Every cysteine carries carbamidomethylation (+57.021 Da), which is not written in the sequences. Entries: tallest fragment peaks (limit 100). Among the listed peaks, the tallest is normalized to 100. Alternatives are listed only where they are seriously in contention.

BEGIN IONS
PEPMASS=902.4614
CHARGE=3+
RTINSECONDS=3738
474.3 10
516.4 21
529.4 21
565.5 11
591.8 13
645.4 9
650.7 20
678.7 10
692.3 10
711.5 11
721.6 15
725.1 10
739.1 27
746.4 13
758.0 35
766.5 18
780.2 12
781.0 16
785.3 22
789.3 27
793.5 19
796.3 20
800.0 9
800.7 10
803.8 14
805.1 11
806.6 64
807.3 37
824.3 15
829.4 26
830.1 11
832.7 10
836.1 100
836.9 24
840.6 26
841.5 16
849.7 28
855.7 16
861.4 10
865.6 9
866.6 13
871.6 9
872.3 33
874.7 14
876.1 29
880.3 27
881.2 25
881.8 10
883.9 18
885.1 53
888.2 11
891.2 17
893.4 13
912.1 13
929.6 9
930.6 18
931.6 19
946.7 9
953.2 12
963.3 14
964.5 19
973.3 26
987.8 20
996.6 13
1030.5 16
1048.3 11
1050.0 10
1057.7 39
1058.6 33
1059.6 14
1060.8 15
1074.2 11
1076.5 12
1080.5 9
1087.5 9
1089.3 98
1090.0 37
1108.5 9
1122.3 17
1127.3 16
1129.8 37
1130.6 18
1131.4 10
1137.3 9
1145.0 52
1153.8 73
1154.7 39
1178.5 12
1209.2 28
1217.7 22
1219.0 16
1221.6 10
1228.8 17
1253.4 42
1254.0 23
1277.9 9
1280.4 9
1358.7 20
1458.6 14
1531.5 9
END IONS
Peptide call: SLAQEGM(+15.99)DDLDSKAVAQGIEDAIGKK - 99%
Mods: oxidation on M7 | Formula: C112H189N31O44S | Theoretical neutral mass: 2704.3225 Da | Precursor mass error: +14.7 ppm | Cleavages seen: 15 of 25 | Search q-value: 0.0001 | Observed mass: 2704.362 Da
Identified fragments:
- 516.4: y5+
- 529.4: b5+
- 758.0: y15++
- 836.1: y24+++
- 872.3: y17++
- 929.6: y18++
- 930.6: y9+
- 963.3: b9+
- 1060.8: y20++
- 1076.5: b10+
- 1089.3: y21++
- 1129.8: y11+
- 1130.6: y11+ isotope
- 1131.4: b22++
- 1153.8: y22++
- 1217.7: y23++
- 1228.8: y12+
- 1253.4: y24++
- 1280.4: b25++

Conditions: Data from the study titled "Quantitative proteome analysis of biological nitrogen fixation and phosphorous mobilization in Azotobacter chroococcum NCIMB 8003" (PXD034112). The proteins underwent trypsin digestion. Measured on Orbitrap Fusion (CID). MS2 resolution: low (0.5 m/z tolerance).